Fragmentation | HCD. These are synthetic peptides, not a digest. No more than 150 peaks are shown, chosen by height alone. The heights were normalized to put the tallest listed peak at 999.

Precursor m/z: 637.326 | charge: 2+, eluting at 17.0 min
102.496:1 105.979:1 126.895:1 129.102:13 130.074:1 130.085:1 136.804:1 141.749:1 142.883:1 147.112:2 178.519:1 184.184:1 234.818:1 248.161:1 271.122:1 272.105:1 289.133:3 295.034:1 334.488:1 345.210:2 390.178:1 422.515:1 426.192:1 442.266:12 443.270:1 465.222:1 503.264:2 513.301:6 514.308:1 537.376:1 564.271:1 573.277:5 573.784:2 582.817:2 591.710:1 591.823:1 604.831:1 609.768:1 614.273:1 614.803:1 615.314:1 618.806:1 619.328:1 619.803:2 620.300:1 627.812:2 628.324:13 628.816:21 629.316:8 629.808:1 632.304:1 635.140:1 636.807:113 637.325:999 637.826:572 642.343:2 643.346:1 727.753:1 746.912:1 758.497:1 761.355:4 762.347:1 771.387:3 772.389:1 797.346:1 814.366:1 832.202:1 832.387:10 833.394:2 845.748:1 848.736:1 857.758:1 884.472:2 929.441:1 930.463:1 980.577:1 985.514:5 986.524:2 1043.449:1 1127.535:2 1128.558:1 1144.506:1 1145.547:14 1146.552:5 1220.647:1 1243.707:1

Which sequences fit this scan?
KC[+57.0215]TIEEAPPTK, 0.99

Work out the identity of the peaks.
y(1)-18 = 129.102; y(1)-17 = 130.085; y(1) = 147.112; y(2) = 248.161; b(2)-18 = 271.122; b(2)-17 = 272.105; b(2) = 289.133; y(3) = 345.210; b(3) = 390.178; y(4) = 442.266; y(4) 13C = 443.270; b(8)^2+ = 465.222; b(4) = 503.264; y(5) = 513.301; y(5) 13C = 514.308; b(10)^2+ = 564.271; y(10)^2+ = 573.277; y(10)^2+ 13C = 573.784; prec-18^2+ = 628.324; prec-17^2+ = 628.816; prec-17^2+ 13C = 629.316; b(5) = 632.304; prec^2+ = 637.325; prec^2+ 13C = 637.826; y(6) = 642.343; y(6) 13C = 643.346; b(6) = 761.355; y(7) = 771.387; y(7) 13C = 772.389; b(7)-18 = 814.366; b(7) = 832.387; b(7) 13C = 833.394; y(8) = 884.472; b(8) = 929.441; y(9) = 985.514; y(9) 13C = 986.524; b(10) = 1127.535; y(10) = 1145.547; y(10) 13C = 1146.552

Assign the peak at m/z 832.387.
m/z 832.387 is assigned as b(7), that is, the first 7 residues (KCTIEEA), charge 1+.

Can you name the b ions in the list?
b2, b3, b4, b5, b6, b7, b8 and b10.

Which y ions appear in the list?
y1, y2, y3, y4, y5, y6, y7, y8, y9 and y10.